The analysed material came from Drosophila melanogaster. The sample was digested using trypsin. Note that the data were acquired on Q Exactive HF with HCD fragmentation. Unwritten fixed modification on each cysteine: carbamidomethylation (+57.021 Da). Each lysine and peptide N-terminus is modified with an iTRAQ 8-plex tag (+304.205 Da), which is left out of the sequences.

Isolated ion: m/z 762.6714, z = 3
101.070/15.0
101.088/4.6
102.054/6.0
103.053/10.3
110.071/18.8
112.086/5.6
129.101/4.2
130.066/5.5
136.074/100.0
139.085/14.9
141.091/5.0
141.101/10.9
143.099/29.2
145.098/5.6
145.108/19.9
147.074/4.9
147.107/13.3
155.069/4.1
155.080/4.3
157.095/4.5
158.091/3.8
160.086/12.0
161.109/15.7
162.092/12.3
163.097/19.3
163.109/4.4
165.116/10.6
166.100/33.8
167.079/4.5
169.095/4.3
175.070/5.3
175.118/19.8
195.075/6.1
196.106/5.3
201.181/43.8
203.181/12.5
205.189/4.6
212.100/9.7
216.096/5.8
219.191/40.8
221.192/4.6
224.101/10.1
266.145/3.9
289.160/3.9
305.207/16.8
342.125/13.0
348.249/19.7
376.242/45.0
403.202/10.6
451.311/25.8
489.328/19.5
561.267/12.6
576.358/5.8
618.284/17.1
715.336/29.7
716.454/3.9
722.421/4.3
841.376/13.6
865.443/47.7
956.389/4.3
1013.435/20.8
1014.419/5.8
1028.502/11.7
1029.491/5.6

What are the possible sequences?
AISSSDYFGDGS[Phospho]PGGTGGNR
Reliability: 99%

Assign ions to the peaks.
175.118  y1
289.160  y2
403.202  y4
561.267  y6
618.284  y7
715.336  y8
376.242  b1
489.328  b2
576.358  b3
865.443  b6
1028.502  b7
158.091  y1-NH3
841.376  y10-H3PO4
956.389  y11-H3PO4
1013.435  y12-H3PO4
348.249  a1
212.100  int PGG
216.096  int GGT
112.086  Imm-R-NH3
136.074  Imm-Y
305.207  cleaved tag

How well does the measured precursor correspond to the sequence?
Error in ppm: +0.8 (calculated m/z 762.6708).

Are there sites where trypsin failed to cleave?
The peptide contains none.

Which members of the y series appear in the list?
y1, y2, y4, y6, y7 and y8.